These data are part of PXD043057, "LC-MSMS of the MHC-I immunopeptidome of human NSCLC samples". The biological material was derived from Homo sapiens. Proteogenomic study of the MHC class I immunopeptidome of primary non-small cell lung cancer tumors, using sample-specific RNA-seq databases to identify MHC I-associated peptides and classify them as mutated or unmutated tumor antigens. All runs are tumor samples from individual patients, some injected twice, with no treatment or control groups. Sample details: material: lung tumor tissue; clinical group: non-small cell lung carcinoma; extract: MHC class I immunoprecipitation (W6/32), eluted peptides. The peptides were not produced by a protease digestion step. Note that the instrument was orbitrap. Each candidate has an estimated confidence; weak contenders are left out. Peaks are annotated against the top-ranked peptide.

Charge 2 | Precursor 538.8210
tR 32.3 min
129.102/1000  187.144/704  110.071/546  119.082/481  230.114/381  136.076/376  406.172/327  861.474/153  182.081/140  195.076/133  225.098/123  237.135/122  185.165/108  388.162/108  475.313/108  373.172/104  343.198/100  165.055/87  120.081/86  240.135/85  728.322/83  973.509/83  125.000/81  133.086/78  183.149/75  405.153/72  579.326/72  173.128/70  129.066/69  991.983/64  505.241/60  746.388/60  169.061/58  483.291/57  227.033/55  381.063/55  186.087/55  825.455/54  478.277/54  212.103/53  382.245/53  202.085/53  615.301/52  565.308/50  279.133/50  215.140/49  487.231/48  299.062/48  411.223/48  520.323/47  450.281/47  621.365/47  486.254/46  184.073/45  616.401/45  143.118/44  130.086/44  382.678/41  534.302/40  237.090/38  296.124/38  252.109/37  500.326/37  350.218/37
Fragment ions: 182.081 y1+ +Y; 411.223 y3+ +KT; 621.365 y5+ +PL; 136.076 imm Y
What it could be: {"KVVEPLKTY": "45%", "ASALLAAALLY": "10%"}
More than one peptide fits the precursor and some of the fragments.
Precursor neutral mass: 1075.627 Da